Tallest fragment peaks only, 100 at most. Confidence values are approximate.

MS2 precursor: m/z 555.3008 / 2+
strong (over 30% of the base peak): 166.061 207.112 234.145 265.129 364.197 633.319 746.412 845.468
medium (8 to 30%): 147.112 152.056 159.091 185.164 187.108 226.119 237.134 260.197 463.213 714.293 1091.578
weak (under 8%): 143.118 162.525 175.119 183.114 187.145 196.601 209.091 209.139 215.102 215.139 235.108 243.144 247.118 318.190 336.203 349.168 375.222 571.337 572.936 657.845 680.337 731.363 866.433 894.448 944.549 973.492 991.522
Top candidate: [+27.9949]-HVVLGINDSK
ID confidence: probable, 90%
Mods: formylation on the N-terminus | Precursor mass error: -0.6 ppm | Share of listed intensity explained: 61% | From protein: Nucleolar protein 56 (nol-56, Q21276) | Protein positions: 92-101 | Observed mass: 1108.587 Da | Residues the ladder does not order: G5-I6
Marked peaks:
- y1, 147.112
- y2, 234.145
- y3, 349.168
- y4, 463.213
- y6, 633.319
- y7, 746.412
- y8, 845.468
- y9, 944.549
- b1, 166.061
- b2, 265.129
- b3, 364.197
- b2-H2O, 247.118
- a2, 237.134
- a3, 336.203

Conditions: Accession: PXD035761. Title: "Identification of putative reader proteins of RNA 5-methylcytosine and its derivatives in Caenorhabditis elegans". The sample was prepared from Caenorhabditis elegans. Experimental condition: material: whole worm lysate, RNA bait pulldown; time: gravid adult; medium: NGM plates with E. coli HB101. Digestion of the proteins employed trypsin. Instrument: Q Exactive. Charge deconvolution was applied to those fragments whose charge was readable.